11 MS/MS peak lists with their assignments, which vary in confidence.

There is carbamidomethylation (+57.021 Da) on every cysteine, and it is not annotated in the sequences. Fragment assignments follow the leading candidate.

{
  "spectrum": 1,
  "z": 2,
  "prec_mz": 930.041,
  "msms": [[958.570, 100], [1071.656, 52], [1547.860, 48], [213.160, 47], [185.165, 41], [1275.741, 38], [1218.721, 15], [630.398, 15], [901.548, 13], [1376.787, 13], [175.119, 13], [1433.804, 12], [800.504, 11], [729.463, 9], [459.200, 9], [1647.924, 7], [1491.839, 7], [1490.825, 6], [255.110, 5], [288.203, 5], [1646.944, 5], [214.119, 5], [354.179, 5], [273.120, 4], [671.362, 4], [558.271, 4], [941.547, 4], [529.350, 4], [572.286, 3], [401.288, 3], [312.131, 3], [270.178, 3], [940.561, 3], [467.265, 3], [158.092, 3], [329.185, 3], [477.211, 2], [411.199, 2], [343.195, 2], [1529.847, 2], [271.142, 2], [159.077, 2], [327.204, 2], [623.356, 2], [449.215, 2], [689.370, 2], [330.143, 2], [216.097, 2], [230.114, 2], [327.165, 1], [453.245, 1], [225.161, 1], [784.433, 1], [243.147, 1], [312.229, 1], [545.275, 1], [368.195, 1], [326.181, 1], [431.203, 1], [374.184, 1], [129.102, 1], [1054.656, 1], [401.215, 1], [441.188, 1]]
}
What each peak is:
- y1, 175.119
- y2, 288.203
- y3, 401.288
- y4, 529.350
- y5, 630.398
- y6, 729.463
- y7, 800.504
- y8, 901.548
- y9, 958.570
- y10, 1071.656
- y11, 1218.721
- y12, 1275.741
- y13, 1376.787
- y14, 1433.804
- y15, 1490.825
- y16, 1547.860
- y17, 1646.944
- b2, 213.160
- b3, 312.229
- y1-NH3, 158.092
- y9-H2O, 940.561
- y9-NH3, 941.547
- y16-H2O, 1529.847
- b8-H2O, 623.356
- a2, 185.165
- int(GT), 159.077
- int(VGG), 214.119
- int(GGT), 216.097
- int(TQ), 230.114
- int(VGGG), 271.142
- int(GGGT), 273.120
- int(LVGG), 327.204
- int(VTQ), 329.185
- y15 iso1, 1491.839
Shortlist:
* VLVGGGTGFIGTAVTQLLR (firm, 99%)

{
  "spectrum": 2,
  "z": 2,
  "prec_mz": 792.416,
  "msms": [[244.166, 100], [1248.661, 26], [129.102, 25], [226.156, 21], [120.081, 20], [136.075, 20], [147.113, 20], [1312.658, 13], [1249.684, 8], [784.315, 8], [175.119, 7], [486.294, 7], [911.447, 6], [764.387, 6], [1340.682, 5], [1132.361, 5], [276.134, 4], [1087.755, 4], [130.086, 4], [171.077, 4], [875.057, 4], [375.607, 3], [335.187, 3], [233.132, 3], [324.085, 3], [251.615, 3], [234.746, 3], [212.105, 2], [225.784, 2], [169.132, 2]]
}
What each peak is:
- y1, 147.113
- y2, 244.166
- b6, 764.387
- b7, 911.447
- b11, 1340.682
- y1-H2O, 129.102
- y1-NH3, 130.086
- y2-H2O, 226.156
- y11-H2O, 1312.658
- int(FQ), 276.134
- imm. F, 120.081
- imm. Y, 136.075
Shortlist:
* RPM(ox)LYSFQTSLPK (good, 90%)

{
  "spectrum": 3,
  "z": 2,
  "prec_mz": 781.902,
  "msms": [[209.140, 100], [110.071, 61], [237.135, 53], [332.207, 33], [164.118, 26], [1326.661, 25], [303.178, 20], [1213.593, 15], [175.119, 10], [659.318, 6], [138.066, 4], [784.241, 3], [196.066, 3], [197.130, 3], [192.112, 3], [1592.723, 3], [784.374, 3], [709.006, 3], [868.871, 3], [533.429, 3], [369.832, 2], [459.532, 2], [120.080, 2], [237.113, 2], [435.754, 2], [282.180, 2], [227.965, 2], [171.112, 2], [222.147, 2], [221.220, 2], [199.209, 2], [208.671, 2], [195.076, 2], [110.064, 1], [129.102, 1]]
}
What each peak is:
- y1, 175.119
- y2, 303.178
- y10, 1213.593
- y11, 1326.661
- b2, 237.135
- y5-NH3, 659.318
- b3-H2O, 332.207
- a2, 209.140
- imm. H, 110.071
- imm. F, 120.080
Shortlist:
* HVISYSLSPFEQR (good, 90%)

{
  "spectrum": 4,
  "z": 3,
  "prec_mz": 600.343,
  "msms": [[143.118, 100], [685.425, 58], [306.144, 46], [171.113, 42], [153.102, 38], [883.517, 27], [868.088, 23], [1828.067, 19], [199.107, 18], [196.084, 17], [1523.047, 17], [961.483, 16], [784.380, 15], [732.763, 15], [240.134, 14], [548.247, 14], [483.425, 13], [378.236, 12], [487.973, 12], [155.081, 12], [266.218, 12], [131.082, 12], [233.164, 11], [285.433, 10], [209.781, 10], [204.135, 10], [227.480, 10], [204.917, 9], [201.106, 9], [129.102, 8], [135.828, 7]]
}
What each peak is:
- y2, 204.135
- y7, 685.425
- y9, 883.517
- b2, 171.113
- y1-H2O, 129.102
- b2-H2O, 153.102
- b3-H2O, 240.134
- a2, 143.118
- int(PG), 155.081
- int(PT), 199.107
- int(SAF), 306.144
Shortlist:
* GISAFLVPMPTPGLTLGK (tentative, 60%)

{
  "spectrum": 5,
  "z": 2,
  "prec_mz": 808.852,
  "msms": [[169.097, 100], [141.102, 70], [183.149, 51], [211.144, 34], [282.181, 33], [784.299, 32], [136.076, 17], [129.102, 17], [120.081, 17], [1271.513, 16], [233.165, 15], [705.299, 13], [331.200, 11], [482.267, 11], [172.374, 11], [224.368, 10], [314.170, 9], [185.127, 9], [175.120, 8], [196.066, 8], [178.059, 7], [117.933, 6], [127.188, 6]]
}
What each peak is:
- y5, 705.299
- b2, 169.097
- b3, 282.181
- b5, 482.267
- y1-H2O, 129.102
- y3-CH4SO, 331.200
- a2, 141.102
- int(PL-CO), 183.149
- int(LA), 185.127
- int(PL), 211.144
- int(LAE), 314.170
- imm. Y, 136.076
Shortlist:
* APLAEEWDYM(ox)TM(ox)K (good, 90%)

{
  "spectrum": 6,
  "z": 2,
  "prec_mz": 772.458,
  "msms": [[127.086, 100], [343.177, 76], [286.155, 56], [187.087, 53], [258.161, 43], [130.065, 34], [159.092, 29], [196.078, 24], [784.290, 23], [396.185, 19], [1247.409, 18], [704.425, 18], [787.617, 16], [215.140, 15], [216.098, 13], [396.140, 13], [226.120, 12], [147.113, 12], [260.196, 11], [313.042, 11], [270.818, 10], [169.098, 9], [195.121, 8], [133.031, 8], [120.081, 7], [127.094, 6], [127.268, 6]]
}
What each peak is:
- y1, 147.113
- y2, 260.196
- y6, 704.425
- b2, 286.155
- b3, 343.177
- a2, 258.161
- imm. W, 159.092
Shortlist:
* VWGLTAVITELTLK (good, 90%)

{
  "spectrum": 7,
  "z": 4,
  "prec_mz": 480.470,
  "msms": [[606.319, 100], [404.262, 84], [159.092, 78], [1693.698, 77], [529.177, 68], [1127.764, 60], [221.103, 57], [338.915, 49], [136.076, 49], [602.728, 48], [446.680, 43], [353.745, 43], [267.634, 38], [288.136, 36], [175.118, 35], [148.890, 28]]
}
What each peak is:
- y1, 175.118
- y3, 404.262
- y5, 606.319
- b4, 529.177
- b2-CH4SO, 221.103
- imm. W, 159.092
Shortlist:
* M(ox)HEDINEEWISDKTR (good, 90%)

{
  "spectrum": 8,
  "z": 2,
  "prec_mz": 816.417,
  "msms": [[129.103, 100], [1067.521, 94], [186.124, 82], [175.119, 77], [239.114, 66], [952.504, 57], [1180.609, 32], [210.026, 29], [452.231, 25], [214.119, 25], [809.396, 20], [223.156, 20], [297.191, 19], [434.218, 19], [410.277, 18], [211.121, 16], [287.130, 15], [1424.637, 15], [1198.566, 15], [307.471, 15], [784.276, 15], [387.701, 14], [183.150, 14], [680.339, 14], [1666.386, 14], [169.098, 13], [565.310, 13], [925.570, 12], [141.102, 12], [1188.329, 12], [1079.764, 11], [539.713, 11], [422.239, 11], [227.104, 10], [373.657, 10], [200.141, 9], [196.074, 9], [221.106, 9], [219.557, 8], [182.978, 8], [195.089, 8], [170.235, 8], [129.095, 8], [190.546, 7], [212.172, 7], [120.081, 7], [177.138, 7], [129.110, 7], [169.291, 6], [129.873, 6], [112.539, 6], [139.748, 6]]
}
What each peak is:
- y1, 175.119
- y8, 952.504
- y9, 1067.521
- y10, 1180.609
- b2, 214.119
- b4, 452.231
- b5, 565.310
- b6, 680.339
- b4-H2O, 434.218
- a2, 186.124
- int(TH-CO), 211.121
- int(TH-H2O), 221.106
- int(TH), 239.114
Shortlist:
* NVTHIDQALQEAHR (good, 90%)

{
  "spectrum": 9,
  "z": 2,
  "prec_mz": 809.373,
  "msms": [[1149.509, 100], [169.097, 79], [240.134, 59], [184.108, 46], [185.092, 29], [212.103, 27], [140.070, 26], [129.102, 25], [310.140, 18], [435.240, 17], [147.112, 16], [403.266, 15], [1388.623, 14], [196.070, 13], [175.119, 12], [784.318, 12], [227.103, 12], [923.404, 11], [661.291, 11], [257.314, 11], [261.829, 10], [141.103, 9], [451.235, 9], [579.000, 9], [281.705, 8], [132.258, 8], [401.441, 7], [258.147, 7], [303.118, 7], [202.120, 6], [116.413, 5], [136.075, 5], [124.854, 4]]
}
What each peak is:
- y1, 175.119
- y3, 435.240
- y7, 923.404
- y9, 1149.509
- y12, 1388.623
- b2-H2O, 212.103
- b3-NH3, 310.140
- b5-H2O, 451.235
- a2, 202.120
- int(PAA), 240.134
- imm. Y, 136.075
Shortlist:
* QTPAAPETEEEPYR (good, 90%)

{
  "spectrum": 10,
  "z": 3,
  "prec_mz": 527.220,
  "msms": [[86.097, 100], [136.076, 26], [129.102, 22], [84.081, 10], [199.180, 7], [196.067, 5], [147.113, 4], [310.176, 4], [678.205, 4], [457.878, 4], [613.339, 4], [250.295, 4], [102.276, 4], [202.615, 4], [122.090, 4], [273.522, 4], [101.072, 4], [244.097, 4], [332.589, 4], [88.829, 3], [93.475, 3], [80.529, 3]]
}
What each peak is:
- y1, 147.113
- y2, 310.176
- y4, 613.339
- y1-H2O, 129.102
- imm. K-NH3, 84.081
- imm. Y, 136.076
Shortlist:
* CNECDKCFRYK (good, 90%)

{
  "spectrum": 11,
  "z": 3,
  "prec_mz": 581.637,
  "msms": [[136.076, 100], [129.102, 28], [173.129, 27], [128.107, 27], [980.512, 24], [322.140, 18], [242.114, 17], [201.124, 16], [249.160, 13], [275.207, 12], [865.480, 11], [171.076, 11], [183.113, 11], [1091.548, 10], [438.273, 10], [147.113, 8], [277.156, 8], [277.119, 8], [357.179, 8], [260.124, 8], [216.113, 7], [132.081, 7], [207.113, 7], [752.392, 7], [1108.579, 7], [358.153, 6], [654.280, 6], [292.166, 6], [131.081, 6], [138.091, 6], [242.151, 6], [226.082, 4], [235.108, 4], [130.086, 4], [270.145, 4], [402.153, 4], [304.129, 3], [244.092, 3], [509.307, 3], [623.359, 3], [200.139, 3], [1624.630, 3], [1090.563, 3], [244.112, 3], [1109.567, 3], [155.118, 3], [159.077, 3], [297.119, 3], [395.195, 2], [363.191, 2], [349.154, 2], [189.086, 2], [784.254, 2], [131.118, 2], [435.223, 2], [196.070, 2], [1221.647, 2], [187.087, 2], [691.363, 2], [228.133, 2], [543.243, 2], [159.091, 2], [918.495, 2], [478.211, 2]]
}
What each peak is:
- y1, 147.113
- y2, 275.207
- y3, 438.273
- y4, 509.307
- y5, 623.359
- y6, 752.392
- y7, 865.480
- y8, 980.512
- y9, 1108.579
- y10, 1221.647
- b2, 201.124
- y1-H2O, 129.102
- y1-NH3, 130.086
- y9-H2O, 1090.563
- y9-NH3, 1091.548
- b2-H2O, 183.113
- b3-H2O, 270.145
- a2, 173.129
- int(SA-CO), 131.081
- int(SA), 159.077
- int(TS-H2O), 171.076
- int(TS), 189.086
- int(AY-CO), 207.113
- int(AY), 235.108
- int(TSA-H2O), 242.114
- int(LQ), 242.151
- int(QD), 244.092
- int(YL-CO), 249.160
- int(TSA), 260.124
- int(YL), 277.156
- int(YK), 292.166
- int(SAY-H2O), 304.129
- int(SAY), 322.140
- int(NAY), 349.154
- int(LQD), 357.179
- int(SAYL), 435.223
- imm. Y, 136.076
Shortlist:
* VTSAYLQDIENAYKK (firm, 99%)

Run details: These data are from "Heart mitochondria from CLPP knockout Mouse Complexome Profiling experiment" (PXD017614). Biological source: Mus musculus. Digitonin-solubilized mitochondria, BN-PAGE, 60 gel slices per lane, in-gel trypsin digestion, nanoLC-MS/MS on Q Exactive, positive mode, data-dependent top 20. The protein sample was treated with trypsin for digestion. These spectra were measured on Q Exactive. These are deconvoluted peaks, so an ion of higher charge, the precursor included, can appear at its 1+ m/z.